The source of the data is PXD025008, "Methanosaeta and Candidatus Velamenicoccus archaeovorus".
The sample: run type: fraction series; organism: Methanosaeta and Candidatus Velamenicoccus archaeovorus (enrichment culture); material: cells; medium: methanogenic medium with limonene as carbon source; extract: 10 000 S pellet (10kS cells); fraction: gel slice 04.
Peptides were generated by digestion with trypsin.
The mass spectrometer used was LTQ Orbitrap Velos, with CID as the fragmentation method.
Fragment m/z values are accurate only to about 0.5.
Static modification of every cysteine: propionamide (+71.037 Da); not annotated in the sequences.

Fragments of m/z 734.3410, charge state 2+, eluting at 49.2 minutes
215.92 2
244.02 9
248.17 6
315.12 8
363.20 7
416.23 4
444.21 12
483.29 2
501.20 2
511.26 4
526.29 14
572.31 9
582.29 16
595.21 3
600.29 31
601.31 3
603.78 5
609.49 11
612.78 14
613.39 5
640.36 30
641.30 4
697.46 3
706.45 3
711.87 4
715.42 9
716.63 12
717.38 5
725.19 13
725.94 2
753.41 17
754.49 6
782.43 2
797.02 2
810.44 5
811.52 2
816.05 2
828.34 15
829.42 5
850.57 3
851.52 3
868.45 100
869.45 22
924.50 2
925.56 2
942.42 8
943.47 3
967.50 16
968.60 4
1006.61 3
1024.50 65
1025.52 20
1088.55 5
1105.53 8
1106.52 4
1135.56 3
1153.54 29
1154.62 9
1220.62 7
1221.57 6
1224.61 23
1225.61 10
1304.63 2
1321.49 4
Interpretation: GWAEGVDLNYDTK (0.99)
Theoretical neutral mass: 1466.6678 Da; Error: -0.2 ppm; Backbone bonds with an ion: 11 of 12; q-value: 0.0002; Measured neutral mass: 1466.667 Da
Fragment assignments:
244.02	b2
248.17	y2
315.12	b3
363.20	y3
416.23	a4
444.21	b4
483.29	b5-H2O
501.20	b5
526.29	y4
572.31	a6
582.29	b6-H2O
600.29	b6
601.31	b6 M+1
612.78	y11++
640.36	y5
641.30	y5 M+1
715.42	b7
725.19	parent-H2O++
753.41	y6
754.49	y6 M+1
810.44	b8-H2O
811.52	b8-H2O M+1
828.34	b8
829.42	b8 M+1
850.57	y7-H2O
868.45	y7
869.45	y7 M+1
924.50	b9-H2O
925.56	b9-NH3
942.42	b9
943.47	b9 M+1
967.50	y8
968.60	y8 M+1
1006.61	y9-H2O
1024.50	y9
1025.52	y9 M+1
1088.55	b10-NH3
1105.53	b10
1106.52	b10 M+1
1135.56	y10-H2O
1153.54	y10
1154.62	y10 M+1
1220.62	b11
1221.57	b11 M+1
1224.61	y11
1225.61	y11 M+1
1304.63	b12-NH3
1321.49	b12